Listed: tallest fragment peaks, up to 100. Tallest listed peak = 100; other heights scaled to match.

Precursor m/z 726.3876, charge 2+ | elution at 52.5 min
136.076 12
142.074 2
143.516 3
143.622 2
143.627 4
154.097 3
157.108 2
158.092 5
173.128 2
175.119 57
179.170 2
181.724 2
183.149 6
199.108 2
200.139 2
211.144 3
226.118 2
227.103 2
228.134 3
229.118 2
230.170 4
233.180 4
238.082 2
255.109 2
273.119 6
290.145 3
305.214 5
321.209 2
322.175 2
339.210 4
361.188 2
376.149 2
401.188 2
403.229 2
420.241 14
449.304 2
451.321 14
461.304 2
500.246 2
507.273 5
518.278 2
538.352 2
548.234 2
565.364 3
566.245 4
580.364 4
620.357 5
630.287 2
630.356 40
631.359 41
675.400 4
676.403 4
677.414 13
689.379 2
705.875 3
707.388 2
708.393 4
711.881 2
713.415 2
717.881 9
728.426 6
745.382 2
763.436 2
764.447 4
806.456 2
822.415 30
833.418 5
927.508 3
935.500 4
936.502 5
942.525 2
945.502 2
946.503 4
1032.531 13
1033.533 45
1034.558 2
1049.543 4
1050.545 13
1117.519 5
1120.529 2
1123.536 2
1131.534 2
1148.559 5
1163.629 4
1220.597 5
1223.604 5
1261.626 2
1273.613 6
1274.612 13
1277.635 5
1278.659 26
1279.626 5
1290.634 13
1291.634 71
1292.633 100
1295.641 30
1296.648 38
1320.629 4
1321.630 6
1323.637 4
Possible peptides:
#1 (+304.21)-N(+0.98)SLSDLNIDR [0.99]
Modified residues: a TMTpro tag on the N-terminus and deamidation on N1
Molecular formula: C54[13C]7H103N15[15N]2O23
Monoisotopic mass: 1450.7588 Da
Error: +1.3 ppm
Bonds covered: 9 of 9
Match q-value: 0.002
Observed mass: 1450.761 Da
Order not shown by the fragments: none
What each peak is:
157.108  y1-H2O
158.092  y1-NH3
175.119  y1
273.119  y2-NH3
290.145  y2
305.214  whole tag
403.229  y3
420.241  b1
500.246  y4-NH3
507.273  b2
620.357  b3
630.356  y5
689.379  b4-H2O
707.388  b4
745.382  y6
822.415  b5
935.500  b6
945.502  y8
1032.531  y9
1049.543  b7

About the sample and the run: The sample is from Mus musculus. Sample conditions: extract: streptavidin-enriched biotinylated proteins; fraction: fraction 2. Peptides were produced with trypsin as the protease. Fragmentation = HCD.